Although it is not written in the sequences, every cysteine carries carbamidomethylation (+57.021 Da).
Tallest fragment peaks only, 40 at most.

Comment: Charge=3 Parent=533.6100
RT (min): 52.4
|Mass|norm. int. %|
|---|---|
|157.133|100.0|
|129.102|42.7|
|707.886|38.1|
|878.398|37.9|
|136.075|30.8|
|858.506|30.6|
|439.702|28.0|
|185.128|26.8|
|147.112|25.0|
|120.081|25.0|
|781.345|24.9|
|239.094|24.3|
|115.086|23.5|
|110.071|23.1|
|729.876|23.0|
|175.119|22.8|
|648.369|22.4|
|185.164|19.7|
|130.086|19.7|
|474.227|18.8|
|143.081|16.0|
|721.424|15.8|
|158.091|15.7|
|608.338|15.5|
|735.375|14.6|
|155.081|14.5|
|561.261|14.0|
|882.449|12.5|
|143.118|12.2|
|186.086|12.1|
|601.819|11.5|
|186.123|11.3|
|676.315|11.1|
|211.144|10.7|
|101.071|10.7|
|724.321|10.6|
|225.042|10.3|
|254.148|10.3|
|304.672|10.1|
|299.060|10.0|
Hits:
1. LGKPDPLPGYSPSDR (0.99)
Mods: none; Molecular formula: C71H111N19O23; Theoretical neutral mass: 1597.8100 Da; Precursor error: -1.2 ppm; Intensity explained: 30%
Ion assignments:
- y1, 175.119
- y4, 474.227
- y5, 561.261
- y6, 724.321
- y7, 781.345
- y8, 878.398
- y8²⁺, 439.702
- b6, 608.338
- b6²⁺, 304.672
- b7, 721.424
- y1-NH3, 158.091
- a2, 143.118
- Imm-Y, 136.075

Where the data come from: Organism of origin: Marchantia polymorpha. Proteins were digested with trypsin. MS/MS on Q Exactive Plus, fragmentation by HCD.